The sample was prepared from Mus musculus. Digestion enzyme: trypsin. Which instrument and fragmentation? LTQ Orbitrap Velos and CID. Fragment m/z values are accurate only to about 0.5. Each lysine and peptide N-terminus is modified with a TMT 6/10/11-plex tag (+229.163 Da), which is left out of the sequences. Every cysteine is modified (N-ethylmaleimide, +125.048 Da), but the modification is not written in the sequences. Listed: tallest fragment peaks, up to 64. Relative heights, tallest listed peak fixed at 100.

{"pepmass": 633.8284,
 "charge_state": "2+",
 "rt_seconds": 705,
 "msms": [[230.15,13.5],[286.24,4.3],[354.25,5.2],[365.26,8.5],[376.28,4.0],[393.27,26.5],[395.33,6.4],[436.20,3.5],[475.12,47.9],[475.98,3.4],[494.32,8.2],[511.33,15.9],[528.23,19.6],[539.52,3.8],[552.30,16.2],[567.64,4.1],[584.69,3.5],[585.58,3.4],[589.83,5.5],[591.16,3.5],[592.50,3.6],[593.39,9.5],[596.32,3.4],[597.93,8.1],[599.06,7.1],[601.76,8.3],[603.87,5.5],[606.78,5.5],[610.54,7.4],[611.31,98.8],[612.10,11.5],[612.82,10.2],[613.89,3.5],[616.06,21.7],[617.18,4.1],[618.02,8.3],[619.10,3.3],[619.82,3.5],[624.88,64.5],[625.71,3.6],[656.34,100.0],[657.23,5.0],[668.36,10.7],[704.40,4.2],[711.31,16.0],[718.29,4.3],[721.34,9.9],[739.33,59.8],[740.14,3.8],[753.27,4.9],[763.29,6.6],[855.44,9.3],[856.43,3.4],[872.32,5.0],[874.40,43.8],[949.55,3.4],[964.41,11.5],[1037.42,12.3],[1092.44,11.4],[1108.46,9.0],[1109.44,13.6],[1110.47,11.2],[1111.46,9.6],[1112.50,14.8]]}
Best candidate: YAFQTHDR
Probability: 80%
Close rivals: -
Fragment annotation:
ion	m/z
a1	365.26
b1	393.27
a2	436.20
y4	528.23
b3-H2O	593.39
b3	611.31
precursor-H2O 2+	624.88
y5	656.34
y5 13C	657.23
b4-H2O	721.34
b4	739.33
b4 13C	740.14
y7	874.40
a6	949.55
b7	1092.44